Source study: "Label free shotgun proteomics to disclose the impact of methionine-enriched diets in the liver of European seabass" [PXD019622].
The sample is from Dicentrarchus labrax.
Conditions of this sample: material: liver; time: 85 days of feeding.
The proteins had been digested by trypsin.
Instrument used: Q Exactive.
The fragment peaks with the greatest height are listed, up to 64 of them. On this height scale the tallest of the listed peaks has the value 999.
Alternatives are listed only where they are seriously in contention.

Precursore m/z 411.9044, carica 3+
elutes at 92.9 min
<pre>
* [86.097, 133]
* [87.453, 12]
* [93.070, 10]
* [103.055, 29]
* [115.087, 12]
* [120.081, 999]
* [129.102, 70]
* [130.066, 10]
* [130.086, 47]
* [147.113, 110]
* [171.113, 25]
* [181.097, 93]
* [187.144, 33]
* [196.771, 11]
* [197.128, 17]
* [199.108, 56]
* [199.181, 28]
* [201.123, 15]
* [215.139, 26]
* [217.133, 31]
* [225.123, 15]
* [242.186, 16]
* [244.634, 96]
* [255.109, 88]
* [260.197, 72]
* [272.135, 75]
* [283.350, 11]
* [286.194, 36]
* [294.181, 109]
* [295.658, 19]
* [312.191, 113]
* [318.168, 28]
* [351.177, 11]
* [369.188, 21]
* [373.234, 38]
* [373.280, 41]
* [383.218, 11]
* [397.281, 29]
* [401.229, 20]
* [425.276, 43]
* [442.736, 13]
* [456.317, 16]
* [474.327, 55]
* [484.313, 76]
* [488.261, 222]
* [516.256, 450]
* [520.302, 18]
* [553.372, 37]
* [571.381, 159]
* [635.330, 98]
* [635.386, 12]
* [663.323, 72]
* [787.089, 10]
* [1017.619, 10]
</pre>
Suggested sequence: DRPFFPTLIK (almost certain)
Mods: none | Formula: C60H92N14O14 | Monoisotopic mass: 1232.6917 Da | Explained intensity: 86% | Protein match: Nucleoside diphosphate kinase (LOC127372923, A0A8C4GH80) | Protein positions: 58-67 | Protein's organism: Dicentrarchus labrax | Order taken from the database: D1-R2
What each peak is: immonium L/I 86.097, immonium F 120.081, y_1-H2O 129.102, y_1-NH3 130.086, y_1 147.113, internal-PT-CO 171.113, internal-PT-H2O 181.097, y_3++ 187.144, internal-TL-H2O 197.128, internal-PT 199.108, internal-TL 215.139, y_2-H2O 242.186, b_2-NH3 255.109, y_2 260.197, b_2 272.135, y_5++ 286.194, internal-PTL-H2O 294.181, internal-PTL 312.191, b_3-H2O 351.177, b_3 369.188, y_3 373.280, internal-RPF 401.229, internal-PTLI 425.276, y_4-H2O 456.317, y_4 474.327, a_4 488.261, b_4 516.256, y_5-H2O 553.372, y_5 571.381, a_5 635.330, b_5 663.323